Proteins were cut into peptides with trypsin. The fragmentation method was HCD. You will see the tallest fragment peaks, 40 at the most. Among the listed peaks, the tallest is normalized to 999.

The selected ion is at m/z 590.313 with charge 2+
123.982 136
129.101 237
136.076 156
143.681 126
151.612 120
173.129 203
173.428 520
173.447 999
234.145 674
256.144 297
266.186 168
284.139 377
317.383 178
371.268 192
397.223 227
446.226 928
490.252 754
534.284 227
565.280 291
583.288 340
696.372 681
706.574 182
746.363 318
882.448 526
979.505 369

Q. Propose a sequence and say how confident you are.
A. LSPWIHPDSK
Confidence: 99%

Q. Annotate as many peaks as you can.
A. y1-H2O at 129.10, a2 at 173.13, y2 at 234.15, PW-CO internal at 256.14, PW internal at 284.14, PWI internal at 397.22, y4 at 446.23, y8++ at 490.25, PWIH internal at 534.28, y5-H2O at 565.28, y5 at 583.29, y6 at 696.37, PWIHPD internal at 746.36, y7 at 882.45, y8 at 979.51

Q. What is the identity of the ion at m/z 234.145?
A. The m/z 234.145 peak is y2, meaning the last 2 residues (SK), charge 1+.

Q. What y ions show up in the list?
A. y2, y4, y5, y6, y7 and y8.

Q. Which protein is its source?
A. Protein arginine N-methyltransferase 5 (Prmt5, Q8CIG8), residues 86 to 95.